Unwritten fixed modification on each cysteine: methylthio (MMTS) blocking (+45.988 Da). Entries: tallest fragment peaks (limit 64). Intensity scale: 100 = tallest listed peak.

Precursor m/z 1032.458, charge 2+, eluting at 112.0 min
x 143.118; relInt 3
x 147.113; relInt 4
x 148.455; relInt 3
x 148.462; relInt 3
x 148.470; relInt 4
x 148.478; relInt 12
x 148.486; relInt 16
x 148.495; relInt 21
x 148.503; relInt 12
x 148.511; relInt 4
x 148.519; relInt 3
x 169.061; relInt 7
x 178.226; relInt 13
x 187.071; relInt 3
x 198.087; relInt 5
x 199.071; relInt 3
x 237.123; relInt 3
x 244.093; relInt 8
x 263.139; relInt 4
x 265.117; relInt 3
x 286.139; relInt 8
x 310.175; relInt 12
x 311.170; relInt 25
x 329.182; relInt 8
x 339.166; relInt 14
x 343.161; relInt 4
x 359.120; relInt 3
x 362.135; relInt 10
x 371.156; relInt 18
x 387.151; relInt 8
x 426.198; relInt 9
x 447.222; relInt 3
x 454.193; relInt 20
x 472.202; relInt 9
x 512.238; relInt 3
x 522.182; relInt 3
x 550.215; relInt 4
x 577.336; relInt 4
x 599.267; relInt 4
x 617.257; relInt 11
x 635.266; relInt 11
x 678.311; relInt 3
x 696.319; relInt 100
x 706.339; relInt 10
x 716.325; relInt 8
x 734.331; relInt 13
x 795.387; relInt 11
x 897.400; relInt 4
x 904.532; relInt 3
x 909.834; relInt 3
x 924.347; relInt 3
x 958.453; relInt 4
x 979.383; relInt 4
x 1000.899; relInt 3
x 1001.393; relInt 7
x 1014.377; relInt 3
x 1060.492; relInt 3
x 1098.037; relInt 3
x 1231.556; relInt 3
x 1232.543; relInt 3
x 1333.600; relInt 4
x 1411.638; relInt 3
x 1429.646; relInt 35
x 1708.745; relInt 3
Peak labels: 147.113: y1 +K, 310.175: y2 +Y, 512.238: y4 +SD, 599.267: y5 +S, 696.319: y6 +P, 795.387: y7 +V, 958.453: y8 +Y, 1231.556: y11 +GDT, 1429.646: y13 +PT, 187.071: b2 +EG, 244.093: b3 +G, 472.202: b5 +ID, 635.266: b6 +Y, 678.311: y6-H2O, 1411.638: y13-H2O, 169.061: b2-H2O, 339.166: b4-H2O, 454.193: b5-H2O, 617.257: b6-H2O, 237.123: internal-TY-CO, 263.139: internal-YV, 265.117: internal-TY, 286.139: internal-GID, 343.161: internal-GGID, 371.156: internal-PTGD, 387.151: internal-PSSD, 447.222: internal-YVPS, 550.215: internal-PSSDY
Peptide call: EGGIDYPTGDTYVPSSDYK
Match probability: 0.99
Theoretical neutral mass: 2062.9007 Da | Share of listed intensity explained: 57% | Cleavages seen: 12 of 18 | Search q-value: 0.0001 | Protein: Cyclin-dependent kinase 13 (Cdk13, Q69ZA1) | Order taken from the database: E1-G2, I4-D5, P7-T8, G9-T11, S16-D17

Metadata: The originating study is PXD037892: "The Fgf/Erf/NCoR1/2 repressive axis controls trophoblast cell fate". Organism(s): Mus musculus. The sample: strain: TSGFP trophoblast stem cell line; material: trophoblast stem cells; genotype: Tbl1x-3xFlag overexpression; treatment: PD0325901; dose: 3 µM; extract: anti-FLAG co-immunoprecipitation of nuclear extract, on-bead digest; method: Orbitrap Fusion Lumos. Protein cleavage by trypsin. Fragmented using HCD.